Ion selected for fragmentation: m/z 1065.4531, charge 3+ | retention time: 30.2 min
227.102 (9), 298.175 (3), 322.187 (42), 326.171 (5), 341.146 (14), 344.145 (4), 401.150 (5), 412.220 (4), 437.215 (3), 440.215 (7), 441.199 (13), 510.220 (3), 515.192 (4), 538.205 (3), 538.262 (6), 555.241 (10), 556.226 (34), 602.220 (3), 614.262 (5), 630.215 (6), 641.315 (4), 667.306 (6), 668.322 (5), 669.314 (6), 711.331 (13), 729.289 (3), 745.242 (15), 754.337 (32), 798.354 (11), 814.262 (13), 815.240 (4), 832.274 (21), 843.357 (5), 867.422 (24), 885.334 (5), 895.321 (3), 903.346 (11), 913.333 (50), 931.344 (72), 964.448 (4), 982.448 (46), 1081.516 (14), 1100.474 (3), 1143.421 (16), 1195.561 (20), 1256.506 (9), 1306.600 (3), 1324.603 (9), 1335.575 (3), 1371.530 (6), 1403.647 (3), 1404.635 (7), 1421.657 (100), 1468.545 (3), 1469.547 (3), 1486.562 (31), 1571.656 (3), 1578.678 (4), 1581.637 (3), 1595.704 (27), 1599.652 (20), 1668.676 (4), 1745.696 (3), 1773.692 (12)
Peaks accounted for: 322.187: y2 | 437.215: y3 | 538.262: y4 | 667.306: y5 | 754.337: y6 | 867.422: y7 | 982.448: y8 | 1081.516: y9 | 1195.561: y10 | 1324.603: y11 | 1421.657: y12 | 711.331: y12^2 | 1595.704: y13 | 798.354: y13^2 | 630.215: b5 | 745.242: b6 | 832.274: b7 | 931.344: b8 | 1143.421: b10 | 1256.506: b11 | 1371.530: b12 | 1486.562: b13 | 1599.652: b14 | 1773.692: b15 | 1306.600: y11-H2O | 1403.647: y12-H2O | 1404.635: y12-NH3 | 1578.678: y13-NH3 | 814.262: b7-H2O | 913.333: b8-H2O | 1468.545: b13-H2O | 1581.637: b14-H2O | 602.220: a5 | 903.346: a8 | 1571.656: a14 | 1745.696: a15 | 227.102: int. PE | 326.171: int. PDI | 341.146: int. PEN | 344.145: int. DID | 401.150: int. C(pam)PE | 440.215: int. PENV | 441.199: int. PDID | 515.192: int. DFDH | 555.241: int. PENVD | 556.226: int. PDIDD | 668.322: int. PENVDI | 669.314: int. PDIDDI | 1469.547: b13-H2O 13C
Assignment: DDFDHDSVPDIDDIC(pam)PENVDISETDFR (confidence 99%)
Calculated mass: 3193.3306 Da
Error: +2.2 ppm
Intensity explained: 93%
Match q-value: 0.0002
Measured neutral mass: 3193.337 Da
Order not shown by the fragments: D1-H5, P9-D10, F26-R27

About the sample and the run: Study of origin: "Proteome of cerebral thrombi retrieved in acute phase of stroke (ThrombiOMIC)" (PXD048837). Organism(s): Homo sapiens. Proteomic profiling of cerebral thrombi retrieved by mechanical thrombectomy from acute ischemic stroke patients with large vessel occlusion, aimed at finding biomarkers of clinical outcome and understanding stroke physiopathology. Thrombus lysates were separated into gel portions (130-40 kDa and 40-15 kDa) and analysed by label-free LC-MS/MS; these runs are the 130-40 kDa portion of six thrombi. Sample details: material: cerebral thrombus; clinical group: acute ischemic stroke with large vessel occlusion; treatment: mechanical thrombectomy; extract: gel portion 130-40 kDa, in-gel tryptic digest. For digestion, trypsin was used. Measured on Q Exactive (HCD).